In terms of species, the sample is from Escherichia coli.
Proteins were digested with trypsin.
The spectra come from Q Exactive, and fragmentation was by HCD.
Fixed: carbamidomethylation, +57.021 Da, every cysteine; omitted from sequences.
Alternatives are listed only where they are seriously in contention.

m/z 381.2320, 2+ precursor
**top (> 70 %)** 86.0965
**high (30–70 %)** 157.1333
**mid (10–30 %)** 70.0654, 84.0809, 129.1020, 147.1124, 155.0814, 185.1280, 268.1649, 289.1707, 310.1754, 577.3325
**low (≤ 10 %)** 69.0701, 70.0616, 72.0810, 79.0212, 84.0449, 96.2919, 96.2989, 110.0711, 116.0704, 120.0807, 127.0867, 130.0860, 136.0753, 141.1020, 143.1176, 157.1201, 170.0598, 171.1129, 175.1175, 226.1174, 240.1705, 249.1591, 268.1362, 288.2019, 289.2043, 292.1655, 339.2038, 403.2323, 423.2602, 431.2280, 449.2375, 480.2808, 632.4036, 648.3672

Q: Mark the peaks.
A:
imm L/I	86.0965
a2	157.1333
imm P	70.0654
PGL internal	268.1649
y5++	289.1707
y2	310.1754
imm K-NH3	84.0809
y1-H2O	129.1020
PG internal	155.0814
b2	185.1280
y5	577.3325
y1	147.1124
y4	480.2808
imm Y	136.0753
y1-NH3	130.0860
GL-CO internal	143.1176
PGLY internal	431.2280
y3	423.2602
y2-H2O	292.1655
y6	648.3672
PG-CO internal	127.0867
APG internal	226.1174
b4	339.2038
GL internal	171.1129

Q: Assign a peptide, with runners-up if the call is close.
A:
- IAPGLYK - 99%

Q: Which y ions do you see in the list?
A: y1, y2, y3, y4, y5 and y6.